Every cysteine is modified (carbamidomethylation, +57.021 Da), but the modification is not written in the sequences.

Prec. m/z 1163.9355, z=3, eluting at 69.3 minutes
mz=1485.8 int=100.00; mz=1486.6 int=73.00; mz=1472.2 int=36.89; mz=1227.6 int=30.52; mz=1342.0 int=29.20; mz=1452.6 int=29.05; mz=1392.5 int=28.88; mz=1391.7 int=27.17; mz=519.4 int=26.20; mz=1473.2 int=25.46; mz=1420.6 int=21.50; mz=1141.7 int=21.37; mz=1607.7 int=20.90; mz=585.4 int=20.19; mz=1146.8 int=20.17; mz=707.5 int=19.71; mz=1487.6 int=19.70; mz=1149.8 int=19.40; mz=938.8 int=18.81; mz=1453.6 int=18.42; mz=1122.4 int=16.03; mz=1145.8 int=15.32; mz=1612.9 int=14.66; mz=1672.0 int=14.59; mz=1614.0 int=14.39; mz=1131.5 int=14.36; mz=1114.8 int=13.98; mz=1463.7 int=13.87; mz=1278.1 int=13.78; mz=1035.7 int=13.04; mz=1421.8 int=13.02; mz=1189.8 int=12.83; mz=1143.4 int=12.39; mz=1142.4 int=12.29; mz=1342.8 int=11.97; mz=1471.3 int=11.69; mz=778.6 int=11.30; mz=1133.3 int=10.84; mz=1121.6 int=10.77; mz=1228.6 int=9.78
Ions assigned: no ion series assigned
Ranking: none found
Neutral mass: 3488.785 Da

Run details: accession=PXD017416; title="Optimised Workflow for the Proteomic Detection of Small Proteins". Species sampled: Bacillus subtilis subsp. subtilis str. 168. Sample conditions: strain: 168 trp+; material: cells (intracellular proteins); extract: Lys-C digest; method: LTQ Orbitrap Elite, CID. Peptide fragmentation: CID. Fragment masses are of low resolution, good to about 0.5 m/z.